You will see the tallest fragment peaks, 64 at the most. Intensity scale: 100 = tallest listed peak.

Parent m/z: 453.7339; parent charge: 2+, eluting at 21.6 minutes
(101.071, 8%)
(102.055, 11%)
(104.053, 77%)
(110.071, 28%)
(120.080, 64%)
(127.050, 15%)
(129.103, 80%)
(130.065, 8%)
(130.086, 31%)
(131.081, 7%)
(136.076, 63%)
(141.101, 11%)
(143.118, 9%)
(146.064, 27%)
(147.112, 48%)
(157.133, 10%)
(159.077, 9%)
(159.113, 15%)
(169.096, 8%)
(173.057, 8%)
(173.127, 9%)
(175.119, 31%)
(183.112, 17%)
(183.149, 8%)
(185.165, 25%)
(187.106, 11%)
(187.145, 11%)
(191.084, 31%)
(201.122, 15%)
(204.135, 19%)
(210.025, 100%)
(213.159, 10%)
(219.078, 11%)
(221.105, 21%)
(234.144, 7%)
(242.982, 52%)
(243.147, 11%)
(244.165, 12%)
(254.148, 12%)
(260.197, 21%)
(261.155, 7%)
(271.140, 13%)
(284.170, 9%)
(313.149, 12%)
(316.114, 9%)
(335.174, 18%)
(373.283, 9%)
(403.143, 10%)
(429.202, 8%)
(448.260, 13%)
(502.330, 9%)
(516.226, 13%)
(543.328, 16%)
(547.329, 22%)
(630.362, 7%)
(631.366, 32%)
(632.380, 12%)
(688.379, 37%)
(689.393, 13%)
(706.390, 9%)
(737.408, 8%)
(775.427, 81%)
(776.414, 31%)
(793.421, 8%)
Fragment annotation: 147.112 y1 +K, 260.197 y2 +L, 373.283 y3 +L, 502.330 y4 +E, 631.366 y5 +E, 688.379 y6 +G, 775.427 y7 +S, 219.078 b2 +MS, 129.103 y1-H2O, 130.086 y1-NH3, 191.084 a2, 316.114 int(GEE), 403.143 int(SGEE), 102.055 immonium E, 104.053 immonium M
Best match: MSGEELLK - 0.99
Modifications: none
Elemental formula: C38H67N9O14S
Mass error: +0.5 ppm
Cleavages seen: 7 of 7
Neutral mass: 905.453 Da

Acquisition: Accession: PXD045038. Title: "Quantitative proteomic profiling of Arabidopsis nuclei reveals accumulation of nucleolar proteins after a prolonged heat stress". Sample organism: Arabidopsis thaliana. The sample: strain: Col-0; material: seedling nuclei; time: 15-day-old seedlings; medium: MS medium with 1% sucrose; extract: nuclear protein extract. The digest was prepared with trypsin. The data come from Q Exactive Plus.